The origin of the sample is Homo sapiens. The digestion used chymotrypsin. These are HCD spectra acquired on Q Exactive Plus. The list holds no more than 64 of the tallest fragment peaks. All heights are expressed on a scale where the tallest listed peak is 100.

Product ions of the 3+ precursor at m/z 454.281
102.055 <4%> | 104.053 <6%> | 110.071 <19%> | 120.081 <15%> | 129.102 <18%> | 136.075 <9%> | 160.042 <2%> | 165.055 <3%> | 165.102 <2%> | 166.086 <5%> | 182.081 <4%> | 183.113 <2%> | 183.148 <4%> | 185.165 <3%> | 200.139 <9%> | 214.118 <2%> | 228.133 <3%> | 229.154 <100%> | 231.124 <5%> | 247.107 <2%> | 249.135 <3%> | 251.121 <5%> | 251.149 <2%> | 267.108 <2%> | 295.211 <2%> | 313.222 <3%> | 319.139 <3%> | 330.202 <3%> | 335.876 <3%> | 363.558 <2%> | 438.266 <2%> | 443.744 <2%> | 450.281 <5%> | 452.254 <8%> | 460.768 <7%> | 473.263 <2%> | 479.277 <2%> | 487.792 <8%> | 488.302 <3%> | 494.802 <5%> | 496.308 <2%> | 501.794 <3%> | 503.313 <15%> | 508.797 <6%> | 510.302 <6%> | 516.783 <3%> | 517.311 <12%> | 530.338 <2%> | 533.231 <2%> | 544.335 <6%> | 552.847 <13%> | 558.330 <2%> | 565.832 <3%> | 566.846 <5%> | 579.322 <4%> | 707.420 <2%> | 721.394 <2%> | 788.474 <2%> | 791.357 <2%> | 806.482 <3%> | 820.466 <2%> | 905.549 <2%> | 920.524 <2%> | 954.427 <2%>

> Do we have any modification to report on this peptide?
No reportable modification.

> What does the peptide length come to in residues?
12 residues.

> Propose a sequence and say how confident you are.
  KALHEKVNIVPL (secure)

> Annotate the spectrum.
229.15 y2, 110.07 immonium H, 517.31 b9(2+), 200.14 b2, 452.25 b8-17(2+), 460.77 b8(2+), 508.80 b9-17(2+), 450.28 b4, 566.85 b10(2+), 102.06 immonium E, 579.32 b5, 228.13 internal NI, 313.22 b3, 806.48 b7, 251.15 internal LH, 920.52 b8, 707.42 b6, 214.12 internal VN, 183.11 b2-17, 295.21 b3-18, 788.47 b7-18, 267.11 internal HE, 558.33 b10-17(2+)

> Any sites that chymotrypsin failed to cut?
1 altogether: after L3.

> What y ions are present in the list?
y2.

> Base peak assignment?
The signal at m/z 229.154 corresponds to y2, namely the last 2 residues (PL), charge 1+.

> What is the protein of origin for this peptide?
Septin-5 (SEPTIN5, Q99719), residues 176 to 187.